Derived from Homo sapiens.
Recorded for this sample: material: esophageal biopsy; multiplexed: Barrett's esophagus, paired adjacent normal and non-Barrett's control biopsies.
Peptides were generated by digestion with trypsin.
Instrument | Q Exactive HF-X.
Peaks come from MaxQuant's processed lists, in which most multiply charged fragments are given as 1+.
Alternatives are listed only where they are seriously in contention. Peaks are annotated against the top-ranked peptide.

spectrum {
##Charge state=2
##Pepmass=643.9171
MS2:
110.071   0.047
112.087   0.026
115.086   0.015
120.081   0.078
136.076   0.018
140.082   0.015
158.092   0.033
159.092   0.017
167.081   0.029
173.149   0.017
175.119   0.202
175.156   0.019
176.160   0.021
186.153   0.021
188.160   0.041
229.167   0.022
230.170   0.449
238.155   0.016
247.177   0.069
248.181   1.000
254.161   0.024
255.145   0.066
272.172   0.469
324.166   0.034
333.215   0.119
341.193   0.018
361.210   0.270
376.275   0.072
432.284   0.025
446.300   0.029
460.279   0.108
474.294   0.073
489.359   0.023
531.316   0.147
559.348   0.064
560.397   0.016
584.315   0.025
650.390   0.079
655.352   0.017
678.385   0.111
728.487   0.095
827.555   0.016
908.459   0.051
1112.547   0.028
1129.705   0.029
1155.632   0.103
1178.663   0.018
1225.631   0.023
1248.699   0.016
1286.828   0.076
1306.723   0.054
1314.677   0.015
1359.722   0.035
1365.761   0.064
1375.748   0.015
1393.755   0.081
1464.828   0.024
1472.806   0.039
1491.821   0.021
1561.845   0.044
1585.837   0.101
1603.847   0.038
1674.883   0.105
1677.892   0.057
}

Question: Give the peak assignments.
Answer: [(376.28, "y(1)"), (489.36, "y(2)"), (560.40, "y(3)"), (728.49, "y(5)"), (827.56, "y(6)"), (361.21, "b(1)"), (460.28, "b(2)"), (559.35, "b(3)"), (333.22, "a(1)"), (432.28, "a(2)"), (1286.83, "precursor"), (230.17, "whole tag")]

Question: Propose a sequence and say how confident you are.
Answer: [TMT6plex]-MVVPAALK[TMT6plex]
Match probability: 0.98

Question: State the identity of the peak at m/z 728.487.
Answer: That's y(5) at m/z 728.487, in other words the last 5 residues (PAALK), charge 1+.

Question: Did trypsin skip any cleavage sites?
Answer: None were missed.